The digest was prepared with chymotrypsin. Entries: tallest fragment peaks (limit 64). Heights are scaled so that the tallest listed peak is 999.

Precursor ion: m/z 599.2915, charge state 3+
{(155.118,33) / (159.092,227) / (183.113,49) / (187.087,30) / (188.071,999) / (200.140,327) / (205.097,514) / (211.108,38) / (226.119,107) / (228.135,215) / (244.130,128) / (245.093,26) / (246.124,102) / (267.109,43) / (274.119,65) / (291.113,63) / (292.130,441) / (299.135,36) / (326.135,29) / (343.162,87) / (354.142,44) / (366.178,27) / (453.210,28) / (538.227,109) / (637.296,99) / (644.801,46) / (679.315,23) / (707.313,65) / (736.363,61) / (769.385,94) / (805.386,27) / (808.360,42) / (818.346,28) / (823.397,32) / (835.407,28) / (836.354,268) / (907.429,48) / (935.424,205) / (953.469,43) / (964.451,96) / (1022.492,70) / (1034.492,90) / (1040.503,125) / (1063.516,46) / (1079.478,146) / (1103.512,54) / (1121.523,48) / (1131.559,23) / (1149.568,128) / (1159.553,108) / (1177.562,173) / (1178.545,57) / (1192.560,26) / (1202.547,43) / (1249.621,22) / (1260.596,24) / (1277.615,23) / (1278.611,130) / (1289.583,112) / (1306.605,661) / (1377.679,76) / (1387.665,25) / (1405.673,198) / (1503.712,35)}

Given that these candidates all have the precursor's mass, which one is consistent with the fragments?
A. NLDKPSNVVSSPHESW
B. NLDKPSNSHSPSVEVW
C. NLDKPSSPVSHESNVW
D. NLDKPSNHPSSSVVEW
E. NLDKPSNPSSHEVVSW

E, namely NLDKPSNPSSHEVVSW. Matched b and y ions: 5 for A, 5 for B, 3 for C, 5 for D and 10 for E.

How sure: 0.99
Explained peaks: 159.092: imm. W | 187.087: y1-H2O | 200.140: a2 | 205.097: y1 | 211.108: b2-NH3 | 228.135: b2 | 244.130: int. DK | 267.109: int. HE | 274.119: y2-H2O | 292.130: y2 | 299.135: int. PSN | 326.135: b3-NH3 | 343.162: b3 | 354.142: int. SHE | 366.178: int. HEV | 453.210: int. SHEV | 538.227: int. PSSHE | 637.296: int. PSSHEV | 644.801: b12-H2O 2+ | 769.385: b7 | 953.469: b9 | 1022.492: b10-H2O | 1040.503: b10 | 1149.568: a11 | 1159.553: b11-H2O | 1177.562: b11 | 1278.611: a12 | 1289.583: b12-NH3 | 1306.605: b12 | 1377.679: a13 | 1387.665: b13-H2O | 1405.673: b13